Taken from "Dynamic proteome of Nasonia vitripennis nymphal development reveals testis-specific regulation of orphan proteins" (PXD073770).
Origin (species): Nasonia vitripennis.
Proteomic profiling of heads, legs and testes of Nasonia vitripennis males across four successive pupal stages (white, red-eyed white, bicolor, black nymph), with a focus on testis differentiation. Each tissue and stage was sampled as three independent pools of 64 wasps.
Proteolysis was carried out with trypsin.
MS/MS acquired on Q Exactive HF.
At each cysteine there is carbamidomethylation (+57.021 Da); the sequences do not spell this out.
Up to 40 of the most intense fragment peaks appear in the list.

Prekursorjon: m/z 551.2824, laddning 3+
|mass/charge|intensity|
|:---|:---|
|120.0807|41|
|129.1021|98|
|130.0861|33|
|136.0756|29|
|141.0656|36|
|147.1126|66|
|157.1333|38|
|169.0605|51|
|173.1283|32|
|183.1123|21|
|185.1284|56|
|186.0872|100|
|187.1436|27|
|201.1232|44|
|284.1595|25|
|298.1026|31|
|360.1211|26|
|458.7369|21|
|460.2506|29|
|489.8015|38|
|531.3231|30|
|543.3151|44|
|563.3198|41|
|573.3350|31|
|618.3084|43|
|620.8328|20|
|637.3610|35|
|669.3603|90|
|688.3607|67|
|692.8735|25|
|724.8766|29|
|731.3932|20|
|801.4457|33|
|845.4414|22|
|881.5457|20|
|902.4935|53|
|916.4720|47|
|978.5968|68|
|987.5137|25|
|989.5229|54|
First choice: ANEPDM[Oxidation]PPKLPEGLK
Confidence: 99%
Modified residues: oxidation on M6
Elemental formula: C72H118N18O24S
Calculated mass: 1650.8287 Da
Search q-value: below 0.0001
Annotation:
mz,ion
129.1021,y1-H2O
130.0861,y1-NH3
147.1126,y1
169.0605,b2-NH3
186.0872,b2
298.1026,b3-NH3
360.1211,int. PDM[Oxidation]
489.8015,y9^2+
531.3231,y10-CH4SO^2+
543.3151,y5
563.3198,y10^2+
620.8328,y11^2+
637.3610,y12-CH4SO^2+
669.3603,y12^2+
724.8766,y13-H2O^2+
881.5457,y8
978.5968,y9
Likely interfering peptide: ISTLDLAQNK [z=2] - b2 201.1232, y4 460.2506, y5 573.3350, y6 688.3607, y7 801.4457, y8 902.4935, y9 989.5229